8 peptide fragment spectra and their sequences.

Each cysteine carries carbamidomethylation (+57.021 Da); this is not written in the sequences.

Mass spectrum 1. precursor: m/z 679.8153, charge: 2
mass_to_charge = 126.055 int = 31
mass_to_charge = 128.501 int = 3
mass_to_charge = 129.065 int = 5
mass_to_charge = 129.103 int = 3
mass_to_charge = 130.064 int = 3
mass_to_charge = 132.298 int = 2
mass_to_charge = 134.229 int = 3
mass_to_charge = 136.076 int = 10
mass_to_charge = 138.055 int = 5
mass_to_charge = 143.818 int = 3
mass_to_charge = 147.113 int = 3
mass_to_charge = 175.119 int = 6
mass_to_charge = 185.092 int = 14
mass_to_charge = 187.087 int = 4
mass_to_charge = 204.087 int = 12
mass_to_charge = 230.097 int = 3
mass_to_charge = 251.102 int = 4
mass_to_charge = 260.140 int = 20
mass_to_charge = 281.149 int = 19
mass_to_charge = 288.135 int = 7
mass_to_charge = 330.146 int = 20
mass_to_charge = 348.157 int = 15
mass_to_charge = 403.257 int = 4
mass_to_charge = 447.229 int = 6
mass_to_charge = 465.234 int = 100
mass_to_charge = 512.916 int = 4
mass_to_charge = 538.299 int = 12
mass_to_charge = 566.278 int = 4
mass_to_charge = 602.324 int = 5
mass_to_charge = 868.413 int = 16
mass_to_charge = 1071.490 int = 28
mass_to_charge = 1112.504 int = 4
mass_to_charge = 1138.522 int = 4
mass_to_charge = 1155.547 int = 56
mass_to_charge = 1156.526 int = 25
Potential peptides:
- WTDMMGVSLYR (0.90)
Theoretical neutral mass: 1357.6159 Da; Explained intensity: 18%; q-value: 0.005
Peak annotations: 1071.490 y9, 260.140 a2, 538.299 y4, 136.076 imm(Y), 288.135 b2, 175.119 y1

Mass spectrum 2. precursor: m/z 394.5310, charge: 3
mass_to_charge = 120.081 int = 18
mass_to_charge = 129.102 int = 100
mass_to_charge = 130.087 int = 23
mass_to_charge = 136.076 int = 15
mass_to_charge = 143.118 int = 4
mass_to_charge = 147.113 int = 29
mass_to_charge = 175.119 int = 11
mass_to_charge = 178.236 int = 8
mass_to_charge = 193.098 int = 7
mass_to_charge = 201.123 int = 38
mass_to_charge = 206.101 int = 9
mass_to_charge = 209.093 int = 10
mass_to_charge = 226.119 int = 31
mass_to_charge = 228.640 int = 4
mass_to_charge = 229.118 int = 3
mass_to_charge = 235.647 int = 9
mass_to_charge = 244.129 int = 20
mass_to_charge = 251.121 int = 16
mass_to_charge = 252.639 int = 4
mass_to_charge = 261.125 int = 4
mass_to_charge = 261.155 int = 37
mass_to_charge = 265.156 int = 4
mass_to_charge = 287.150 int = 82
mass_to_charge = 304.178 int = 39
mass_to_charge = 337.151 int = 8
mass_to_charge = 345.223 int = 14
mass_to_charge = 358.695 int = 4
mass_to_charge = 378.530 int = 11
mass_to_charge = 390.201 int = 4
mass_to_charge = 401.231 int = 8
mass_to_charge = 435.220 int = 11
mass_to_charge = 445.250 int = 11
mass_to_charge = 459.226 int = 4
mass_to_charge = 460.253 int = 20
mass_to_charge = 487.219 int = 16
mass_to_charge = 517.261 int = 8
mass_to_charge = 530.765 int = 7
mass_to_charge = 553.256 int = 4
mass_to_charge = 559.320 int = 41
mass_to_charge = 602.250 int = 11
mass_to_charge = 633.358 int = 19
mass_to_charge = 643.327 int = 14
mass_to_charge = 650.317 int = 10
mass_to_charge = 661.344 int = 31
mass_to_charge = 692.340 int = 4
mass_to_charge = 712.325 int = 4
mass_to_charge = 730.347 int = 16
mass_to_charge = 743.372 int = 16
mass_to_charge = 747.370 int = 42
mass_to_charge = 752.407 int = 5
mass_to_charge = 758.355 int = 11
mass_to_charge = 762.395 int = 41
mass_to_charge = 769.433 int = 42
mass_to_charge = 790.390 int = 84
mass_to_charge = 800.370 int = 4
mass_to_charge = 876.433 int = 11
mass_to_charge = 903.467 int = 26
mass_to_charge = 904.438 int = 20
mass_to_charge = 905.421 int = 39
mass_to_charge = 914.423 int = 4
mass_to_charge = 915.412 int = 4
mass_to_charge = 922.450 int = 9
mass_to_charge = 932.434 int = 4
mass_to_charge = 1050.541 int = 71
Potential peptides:
- MFRPPYENK (0.99)
Theoretical neutral mass: 1180.5699 Da; Explained intensity: 38%; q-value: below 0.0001
Peak annotations: 129.102 y1-H2O, 1050.541 y8, 747.370 y6, 261.155 y2, 147.113 y1, 903.467 y7, 130.087 y1-NH3, 244.129 y2-NH3, 120.081 imm(F), 487.219 int. PPYE, 251.121 a2, 730.347 y6-NH3, 136.076 imm(Y), 435.220 b3, 650.317 y5, 401.231 int. FRP, 517.261 y8-NH3 2+, 390.201 y3

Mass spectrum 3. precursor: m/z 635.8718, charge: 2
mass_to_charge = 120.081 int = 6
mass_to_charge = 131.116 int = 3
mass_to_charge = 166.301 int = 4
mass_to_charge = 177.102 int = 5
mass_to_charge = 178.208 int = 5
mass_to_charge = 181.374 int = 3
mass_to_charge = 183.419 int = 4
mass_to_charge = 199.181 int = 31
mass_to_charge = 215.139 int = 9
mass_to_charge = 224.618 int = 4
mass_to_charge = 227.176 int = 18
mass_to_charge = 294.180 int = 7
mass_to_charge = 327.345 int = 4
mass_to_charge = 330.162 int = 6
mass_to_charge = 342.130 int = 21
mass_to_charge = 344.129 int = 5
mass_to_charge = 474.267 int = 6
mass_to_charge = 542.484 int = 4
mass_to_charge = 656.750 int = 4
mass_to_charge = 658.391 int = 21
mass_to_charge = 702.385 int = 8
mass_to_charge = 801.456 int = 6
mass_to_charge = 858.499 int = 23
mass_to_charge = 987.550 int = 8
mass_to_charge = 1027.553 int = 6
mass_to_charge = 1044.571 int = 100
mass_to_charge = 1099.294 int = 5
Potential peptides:
- LLGESLAIIGER (0.90)
Theoretical neutral mass: 1269.7293 Da; Explained intensity: 66%; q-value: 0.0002
Peak annotations: 1044.571 y10, 199.181 a2, 858.499 y8, 658.391 y6, 227.176 b2, 987.550 y9, 1027.553 y10-NH3, 474.267 y4

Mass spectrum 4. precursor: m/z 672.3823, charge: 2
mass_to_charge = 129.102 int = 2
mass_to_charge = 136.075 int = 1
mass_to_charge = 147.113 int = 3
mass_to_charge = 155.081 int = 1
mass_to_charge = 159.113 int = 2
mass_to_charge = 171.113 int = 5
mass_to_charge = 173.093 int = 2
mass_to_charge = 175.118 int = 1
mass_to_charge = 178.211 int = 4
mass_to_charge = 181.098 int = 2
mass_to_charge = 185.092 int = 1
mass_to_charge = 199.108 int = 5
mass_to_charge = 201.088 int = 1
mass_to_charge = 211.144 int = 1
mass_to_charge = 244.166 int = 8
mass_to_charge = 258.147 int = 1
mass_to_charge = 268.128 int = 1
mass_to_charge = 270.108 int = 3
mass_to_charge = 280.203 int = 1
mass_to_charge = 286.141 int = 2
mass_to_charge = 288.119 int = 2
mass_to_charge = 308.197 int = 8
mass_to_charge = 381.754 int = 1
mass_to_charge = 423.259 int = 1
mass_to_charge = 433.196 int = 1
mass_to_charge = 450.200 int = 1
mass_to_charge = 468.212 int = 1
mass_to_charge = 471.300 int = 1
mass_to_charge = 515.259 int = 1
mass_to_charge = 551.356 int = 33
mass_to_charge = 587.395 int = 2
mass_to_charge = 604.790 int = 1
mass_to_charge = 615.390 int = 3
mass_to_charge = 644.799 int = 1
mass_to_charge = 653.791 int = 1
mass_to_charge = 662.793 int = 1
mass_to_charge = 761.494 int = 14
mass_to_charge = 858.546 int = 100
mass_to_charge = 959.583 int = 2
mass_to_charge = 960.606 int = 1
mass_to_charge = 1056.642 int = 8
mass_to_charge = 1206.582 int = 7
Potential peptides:
- EASPTPPIPPLPK (0.99)
Theoretical neutral mass: 1342.7497 Da; Explained intensity: 87%; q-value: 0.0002; Protein match: LOW QUALITY PROTEIN: protein draper-like (LOC113500799, A0A7E5WA27); Protein positions: 1116-1128
Peak annotations: 858.546 y8, 551.356 y5, 761.494 y7, 1056.642 y10, 308.197 int. PPI, 244.166 y2, 171.113 int. PT-CO, 199.108 int. PT, 270.108 b3-H2O, 147.113 y1, 615.390 int. PPIPPL, 173.093 a2, 288.119 b3, 181.098 int. PT-H2O, 959.583 y9, 286.141 int. SPT, 129.102 y1-H2O, 468.212 b5-H2O, 201.088 b2, 471.300 y9-H2O 2+, 185.092 int. SP, 211.144 int. PI, 268.128 int. SPT-H2O

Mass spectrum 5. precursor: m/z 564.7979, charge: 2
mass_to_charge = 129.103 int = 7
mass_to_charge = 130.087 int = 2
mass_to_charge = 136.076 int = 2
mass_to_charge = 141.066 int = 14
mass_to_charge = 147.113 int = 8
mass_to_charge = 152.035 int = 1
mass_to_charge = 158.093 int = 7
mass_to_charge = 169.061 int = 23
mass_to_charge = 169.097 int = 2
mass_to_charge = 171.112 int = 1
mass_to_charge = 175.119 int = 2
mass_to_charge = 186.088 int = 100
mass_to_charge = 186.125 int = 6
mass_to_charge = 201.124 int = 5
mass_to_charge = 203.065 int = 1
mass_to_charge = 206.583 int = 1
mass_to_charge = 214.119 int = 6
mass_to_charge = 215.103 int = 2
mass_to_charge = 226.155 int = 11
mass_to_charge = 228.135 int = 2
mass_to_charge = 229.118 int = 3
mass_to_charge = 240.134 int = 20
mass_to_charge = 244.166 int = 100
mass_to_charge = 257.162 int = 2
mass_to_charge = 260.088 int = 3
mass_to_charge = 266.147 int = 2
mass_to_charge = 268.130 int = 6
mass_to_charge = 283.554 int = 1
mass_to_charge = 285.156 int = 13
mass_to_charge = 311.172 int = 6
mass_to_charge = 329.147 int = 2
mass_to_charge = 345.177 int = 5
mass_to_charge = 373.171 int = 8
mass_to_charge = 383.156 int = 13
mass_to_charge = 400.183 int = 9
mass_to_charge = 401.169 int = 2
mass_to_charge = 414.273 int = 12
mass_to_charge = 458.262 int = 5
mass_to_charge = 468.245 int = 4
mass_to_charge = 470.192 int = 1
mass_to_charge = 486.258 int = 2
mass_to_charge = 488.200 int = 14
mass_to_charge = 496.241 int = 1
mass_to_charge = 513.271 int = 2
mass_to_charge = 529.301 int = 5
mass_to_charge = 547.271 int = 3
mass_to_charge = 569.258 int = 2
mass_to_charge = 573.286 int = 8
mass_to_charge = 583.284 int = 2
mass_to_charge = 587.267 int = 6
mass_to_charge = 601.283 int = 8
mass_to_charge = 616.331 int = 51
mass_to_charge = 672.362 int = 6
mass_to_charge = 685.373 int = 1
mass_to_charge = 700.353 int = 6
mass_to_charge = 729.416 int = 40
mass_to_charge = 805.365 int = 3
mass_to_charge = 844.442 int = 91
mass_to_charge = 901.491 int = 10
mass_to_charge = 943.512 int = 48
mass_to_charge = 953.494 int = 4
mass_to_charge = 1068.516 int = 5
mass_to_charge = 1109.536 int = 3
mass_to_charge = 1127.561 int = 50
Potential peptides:
- ANVDISDGIPK (0.99)
Theoretical neutral mass: 1127.5823 Da; Explained intensity: 74%; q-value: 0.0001
Peak annotations: 186.088 b2, 244.166 y2, 844.442 y8, 616.331 y6, 943.512 y9, 729.416 y7, 169.061 b2-NH3, 383.156 b4-NH3, 285.156 b3, 414.273 y4, 226.155 y2-H2O, 400.183 b4, 373.171 int. ISDG, 147.113 y1, 158.093 a2, 129.103 y1-H2O, 268.130 b3-NH3, 186.125 int. NV-CO, 214.119 int. NV, 529.301 y5, 201.124 int. IS, 229.118 int. DI, 260.088 int. SDG, 257.162 a3, 130.087 y1-NH3, 329.147 int. NVD, 513.271 b5, 215.103 int. VD, 496.241 b5-NH3, 203.065 int. SD, 171.112 int. GI

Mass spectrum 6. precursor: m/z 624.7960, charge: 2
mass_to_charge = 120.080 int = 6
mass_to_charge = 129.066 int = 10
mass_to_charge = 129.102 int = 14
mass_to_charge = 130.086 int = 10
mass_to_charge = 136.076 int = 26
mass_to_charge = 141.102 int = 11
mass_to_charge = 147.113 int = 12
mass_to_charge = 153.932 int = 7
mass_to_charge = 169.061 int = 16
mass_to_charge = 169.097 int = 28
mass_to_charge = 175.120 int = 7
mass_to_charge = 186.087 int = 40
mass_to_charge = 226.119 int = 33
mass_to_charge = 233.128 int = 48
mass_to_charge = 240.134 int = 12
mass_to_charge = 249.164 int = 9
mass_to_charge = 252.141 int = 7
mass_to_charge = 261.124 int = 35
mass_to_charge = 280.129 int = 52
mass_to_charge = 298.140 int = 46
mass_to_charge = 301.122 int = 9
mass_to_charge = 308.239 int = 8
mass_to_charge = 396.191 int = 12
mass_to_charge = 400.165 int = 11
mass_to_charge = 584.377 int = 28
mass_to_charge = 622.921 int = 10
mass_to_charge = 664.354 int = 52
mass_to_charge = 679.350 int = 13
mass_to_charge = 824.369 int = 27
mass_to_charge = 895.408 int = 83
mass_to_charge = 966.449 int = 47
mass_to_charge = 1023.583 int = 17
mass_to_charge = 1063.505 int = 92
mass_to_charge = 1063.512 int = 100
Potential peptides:
- GQPAACPFSWK (0.99)
Theoretical neutral mass: 1247.5757 Da; Explained intensity: 53%; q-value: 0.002
Peak annotations: 1063.505 y9, 895.408 y7, 664.354 y5, 966.449 y8, 186.087 b2, 226.119 int. QP, 169.097 int. PA, 824.369 y6, 169.061 b2-NH3, 129.102 y1-H2O, 147.113 y1, 240.134 int. PAA, 141.102 int. PA-CO, 400.165 int. PAAC, 130.086 y1-NH3, 120.080 imm(F)

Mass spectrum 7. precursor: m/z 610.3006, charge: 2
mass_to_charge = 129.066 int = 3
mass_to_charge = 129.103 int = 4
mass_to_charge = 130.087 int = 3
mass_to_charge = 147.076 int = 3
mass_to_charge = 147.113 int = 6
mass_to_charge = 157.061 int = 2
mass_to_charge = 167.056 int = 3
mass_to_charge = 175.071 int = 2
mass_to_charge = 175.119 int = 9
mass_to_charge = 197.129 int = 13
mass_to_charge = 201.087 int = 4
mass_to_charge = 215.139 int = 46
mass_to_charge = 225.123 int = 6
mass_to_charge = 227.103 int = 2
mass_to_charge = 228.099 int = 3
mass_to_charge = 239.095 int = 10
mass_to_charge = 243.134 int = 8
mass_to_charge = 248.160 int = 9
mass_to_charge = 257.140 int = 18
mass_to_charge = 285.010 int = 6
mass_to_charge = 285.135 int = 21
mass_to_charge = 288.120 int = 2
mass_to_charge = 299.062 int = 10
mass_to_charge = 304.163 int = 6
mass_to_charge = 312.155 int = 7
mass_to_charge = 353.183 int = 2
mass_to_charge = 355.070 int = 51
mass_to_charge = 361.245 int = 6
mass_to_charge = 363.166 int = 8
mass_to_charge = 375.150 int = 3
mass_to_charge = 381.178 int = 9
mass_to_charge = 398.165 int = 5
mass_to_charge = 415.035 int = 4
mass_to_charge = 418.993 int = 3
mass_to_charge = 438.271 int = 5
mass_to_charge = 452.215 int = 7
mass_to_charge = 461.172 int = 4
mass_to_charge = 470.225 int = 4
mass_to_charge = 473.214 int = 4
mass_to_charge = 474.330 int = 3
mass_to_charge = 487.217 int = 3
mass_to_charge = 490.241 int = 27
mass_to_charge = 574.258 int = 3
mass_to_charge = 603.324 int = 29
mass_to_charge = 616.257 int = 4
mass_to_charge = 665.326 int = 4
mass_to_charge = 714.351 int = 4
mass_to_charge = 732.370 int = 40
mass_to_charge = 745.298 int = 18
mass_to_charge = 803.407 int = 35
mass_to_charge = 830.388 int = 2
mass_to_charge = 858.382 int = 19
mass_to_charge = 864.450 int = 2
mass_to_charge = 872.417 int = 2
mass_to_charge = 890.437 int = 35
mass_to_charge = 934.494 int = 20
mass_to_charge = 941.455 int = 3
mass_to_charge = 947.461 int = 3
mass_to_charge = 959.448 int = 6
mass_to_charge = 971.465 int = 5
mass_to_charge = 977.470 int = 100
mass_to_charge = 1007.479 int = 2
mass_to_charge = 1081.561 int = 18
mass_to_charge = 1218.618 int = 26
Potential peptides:
- ELSSAEIWER (0.99)
Theoretical neutral mass: 1218.5881 Da; Explained intensity: 51%; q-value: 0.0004
Peak annotations: 977.470 y8, 215.139 a2, 732.370 y5, 803.407 y6, 890.437 y7, 603.324 y4, 490.241 y3, 175.119 y1, 243.134 b2, 312.155 b3-H2O, 225.123 b2-H2O, 304.163 y2, 201.087 int. AE, 473.214 y3-NH3, 714.351 y5-H2O, 470.225 b5-H2O, 375.150 int. SSAE, 147.076 int. SS-CO, 288.120 int. SAE, 157.061 int. SS-H2O, 175.071 int. SS

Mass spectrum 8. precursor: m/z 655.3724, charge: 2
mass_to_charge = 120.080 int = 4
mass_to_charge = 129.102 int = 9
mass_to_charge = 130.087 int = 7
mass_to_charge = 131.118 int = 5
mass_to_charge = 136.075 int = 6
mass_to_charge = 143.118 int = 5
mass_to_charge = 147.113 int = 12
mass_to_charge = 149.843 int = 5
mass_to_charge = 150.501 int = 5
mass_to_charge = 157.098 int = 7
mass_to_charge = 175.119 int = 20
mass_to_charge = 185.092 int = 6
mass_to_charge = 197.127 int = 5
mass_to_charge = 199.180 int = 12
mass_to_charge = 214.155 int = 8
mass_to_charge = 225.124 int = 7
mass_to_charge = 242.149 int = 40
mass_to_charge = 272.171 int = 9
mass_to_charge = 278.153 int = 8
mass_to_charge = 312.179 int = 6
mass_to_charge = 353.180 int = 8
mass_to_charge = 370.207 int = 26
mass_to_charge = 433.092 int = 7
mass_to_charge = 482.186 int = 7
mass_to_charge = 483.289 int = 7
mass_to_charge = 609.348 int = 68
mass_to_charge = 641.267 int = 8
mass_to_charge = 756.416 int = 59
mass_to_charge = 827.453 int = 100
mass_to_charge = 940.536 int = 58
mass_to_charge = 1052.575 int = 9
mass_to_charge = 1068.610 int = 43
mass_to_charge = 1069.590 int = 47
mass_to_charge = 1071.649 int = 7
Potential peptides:
- LQQLAFPLSHR (0.99)
Theoretical neutral mass: 1308.7303 Da; Explained intensity: 71%; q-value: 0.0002
Peak annotations: 827.453 y7, 609.348 y5, 756.416 y6, 940.536 y8, 1068.610 y9, 242.149 b2, 370.207 b3, 175.119 y1, 353.180 b3-NH3, 214.155 a2, 225.124 b2-NH3, 483.289 b4, 312.179 y2, 120.080 imm(F)

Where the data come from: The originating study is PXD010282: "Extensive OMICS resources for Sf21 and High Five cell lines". Species listed for the study: Spodoptera frugiperda and Trichoplusia ni. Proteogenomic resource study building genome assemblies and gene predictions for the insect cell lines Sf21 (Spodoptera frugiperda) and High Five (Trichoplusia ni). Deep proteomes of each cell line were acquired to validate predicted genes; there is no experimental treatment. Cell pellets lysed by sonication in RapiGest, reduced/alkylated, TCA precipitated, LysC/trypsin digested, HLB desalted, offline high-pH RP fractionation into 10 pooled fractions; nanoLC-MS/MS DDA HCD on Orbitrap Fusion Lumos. Digestion enzyme: trypsin. Fragments with a clear isotope pattern were recalculated as singly charged ions.